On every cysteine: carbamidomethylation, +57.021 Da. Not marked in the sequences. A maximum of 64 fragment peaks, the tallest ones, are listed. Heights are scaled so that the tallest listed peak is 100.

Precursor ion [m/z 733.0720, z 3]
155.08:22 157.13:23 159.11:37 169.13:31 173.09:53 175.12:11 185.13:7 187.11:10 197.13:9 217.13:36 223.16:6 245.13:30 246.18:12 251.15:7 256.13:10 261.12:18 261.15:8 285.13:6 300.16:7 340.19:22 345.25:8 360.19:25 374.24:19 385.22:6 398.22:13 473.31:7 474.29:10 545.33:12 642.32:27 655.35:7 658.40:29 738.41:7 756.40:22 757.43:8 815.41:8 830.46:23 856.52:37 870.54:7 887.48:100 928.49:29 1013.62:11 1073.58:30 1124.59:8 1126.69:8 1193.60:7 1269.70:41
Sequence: ATTGSLFHLPVSVGGDLAEVVK (high, 90%)
Elemental formula: C99H161N25O31
Theoretical neutral mass: 2196.1790 Da
Error: +6.9 ppm
Observed mass: 2196.194 Da
Residues the ladder does not order: A1-T2, T3-H8, P10-V11, S12-V13, G15-D16, V21-K22
Explained peaks: 887.48 -> y9, 173.09 -> b2, 1269.70 -> y13, 159.11 -> internal VS-CO, 169.13 -> internal PV-CO, 1073.58 -> y11, 928.49 -> b9, 658.40 -> y6, 157.13 -> internal LA-CO, 830.46 -> y8, 155.08 -> b2-H2O, 398.22 -> internal LFH, 246.18 -> y2, 545.33 -> y5, 187.11 -> internal VS, 256.13 -> b3-H2O, 474.29 -> y4, 197.13 -> internal PV, 815.41 -> b8, 345.25 -> y3, 1124.59 -> b11, 300.16 -> internal DLA, 185.13 -> internal LA, 251.15 -> internal HL, 223.16 -> internal HL-CO, 285.13 -> internal FH

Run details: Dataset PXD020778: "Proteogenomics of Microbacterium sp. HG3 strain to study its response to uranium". This one is from Microbacterium sp. Digestion enzyme: trypsin. For these measurements the instrument was Q Exactive HF.